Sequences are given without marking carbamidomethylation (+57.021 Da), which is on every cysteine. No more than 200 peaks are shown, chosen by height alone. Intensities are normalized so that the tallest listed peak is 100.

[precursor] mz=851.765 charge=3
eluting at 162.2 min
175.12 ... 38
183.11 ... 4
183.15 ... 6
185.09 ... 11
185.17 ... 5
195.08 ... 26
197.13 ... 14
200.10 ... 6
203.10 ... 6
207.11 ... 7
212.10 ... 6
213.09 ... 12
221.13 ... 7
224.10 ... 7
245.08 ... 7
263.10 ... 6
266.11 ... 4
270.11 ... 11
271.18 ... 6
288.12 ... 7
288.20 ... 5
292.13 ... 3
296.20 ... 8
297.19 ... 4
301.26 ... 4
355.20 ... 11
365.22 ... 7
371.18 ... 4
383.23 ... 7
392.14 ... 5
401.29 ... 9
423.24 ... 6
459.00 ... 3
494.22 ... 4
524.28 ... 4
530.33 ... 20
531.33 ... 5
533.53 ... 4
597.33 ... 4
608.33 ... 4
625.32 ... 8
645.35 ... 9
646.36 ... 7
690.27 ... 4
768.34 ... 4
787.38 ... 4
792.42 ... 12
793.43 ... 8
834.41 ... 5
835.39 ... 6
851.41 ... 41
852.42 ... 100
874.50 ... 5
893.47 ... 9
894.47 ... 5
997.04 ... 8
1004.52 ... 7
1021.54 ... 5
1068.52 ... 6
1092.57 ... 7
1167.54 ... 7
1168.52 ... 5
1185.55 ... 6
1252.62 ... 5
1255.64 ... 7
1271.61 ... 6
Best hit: ETGICPIREELYAQTFDELIR
Match probability: 99%
PTMs: only the fixed ones; Elemental formula: C112H177N29O37S; Calculated mass: 2552.2581 Da; Share of listed intensity explained: 41%; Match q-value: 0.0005; Observed mass: 2552.273 Da; Order taken from the database: E1-G3, I4-C5, P6-E10
Assignments: y1 +R = 175.12; y2 +I = 288.20; y3 +L = 401.29; y4 +E = 530.33; y5 +D = 645.35; y6 +F = 792.42; y7 +T = 893.47; y8 +Q = 1021.54; y9 +A = 1092.57; y10 +Y = 1255.64; y16++ = 997.04; b3 +ETG = 288.12; b10 = 1185.55; y2-NH3 = 271.18; y8-NH3 = 1004.52; y17-NH3++ = 1068.52; b2-H2O = 213.09; b3-H2O = 270.11; b10-H2O = 1167.54; b10-NH3 = 1168.52; a2 = 203.10; int(AQ) = 200.10; int(DE) = 245.08; int(FD) = 263.10; int(ICP) = 371.18; int(FDE) = 392.14; y4 isotope = 531.33; y5 isotope = 646.36; y6 isotope = 793.43; y7 isotope = 894.47

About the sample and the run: Biological source: Chlamydomonas reinhardtii. The study characterises the ciliary glycocalyx of Chlamydomonas reinhardtii, whose main component is the mucin-like glycoprotein FMG1B, using cryo-EM, cryo-ET and proteomics, and compares wild type with fmg1b and fmg1a-fmg1b mutants. The runs deposited here are in-source CID LC-MS/MS analyses of isolated cilia from the wild-type strain, used to identify N-glycosites of FMG1B. Experimental condition: strain: M32; genotype: wild type; material: isolated cilia. Enzyme: trypsin. Note that the data were acquired on Q Exactive HF with HCD fragmentation.